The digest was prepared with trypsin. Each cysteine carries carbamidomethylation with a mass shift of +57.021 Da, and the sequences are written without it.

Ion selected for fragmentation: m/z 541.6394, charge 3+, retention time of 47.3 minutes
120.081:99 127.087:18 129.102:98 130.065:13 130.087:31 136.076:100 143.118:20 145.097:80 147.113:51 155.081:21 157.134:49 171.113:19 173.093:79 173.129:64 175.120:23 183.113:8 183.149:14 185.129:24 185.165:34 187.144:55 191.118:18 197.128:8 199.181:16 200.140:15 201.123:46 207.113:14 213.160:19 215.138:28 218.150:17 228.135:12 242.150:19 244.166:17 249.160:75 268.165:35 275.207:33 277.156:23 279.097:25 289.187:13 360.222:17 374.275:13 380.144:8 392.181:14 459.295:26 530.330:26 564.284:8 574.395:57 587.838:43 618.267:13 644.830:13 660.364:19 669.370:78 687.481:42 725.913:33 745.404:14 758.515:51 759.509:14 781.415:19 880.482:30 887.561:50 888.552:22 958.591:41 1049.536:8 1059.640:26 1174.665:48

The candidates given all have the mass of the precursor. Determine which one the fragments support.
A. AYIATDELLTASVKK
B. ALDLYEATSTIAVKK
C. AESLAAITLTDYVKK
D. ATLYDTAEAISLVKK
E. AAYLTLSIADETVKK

ATLYDTAEAISLVKK, choice D. Matched ions (b and y): 3 for A, 4 for B, 3 for C, 15 for D and 3 for E.

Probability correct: 0.99
Peaks accounted for: 129.102 = y1-18, 130.087 = y1-17, 136.076 = Imm-Y, 145.097 = a2, 147.113 = y1, 155.081 = b2-18, 157.134 = int AI-28, 173.093 = b2, 173.129 = int IS-28, 183.113 = int IS-18, 185.129 = int AI, 185.165 = int LV-28, 187.144 = int TL-28, 197.128 = int TL-18, 201.123 = int IS, 213.160 = int LV, 215.138 = int TL, 249.160 = int LY-28, 268.165 = b3-18, 275.207 = y2, 277.156 = int LY, 279.097 = int YD, 374.275 = y3, 380.144 = int YDT, 392.181 = int LYD, 530.330 = y10^2+, 574.395 = y5, 587.838 = y11^2+, 660.364 = y12-18^2+, 669.370 = y12^2+, 687.481 = y6, 725.913 = y13^2+, 758.515 = y7, 887.561 = y8, 958.591 = y9, 1059.640 = y10, 1174.665 = y11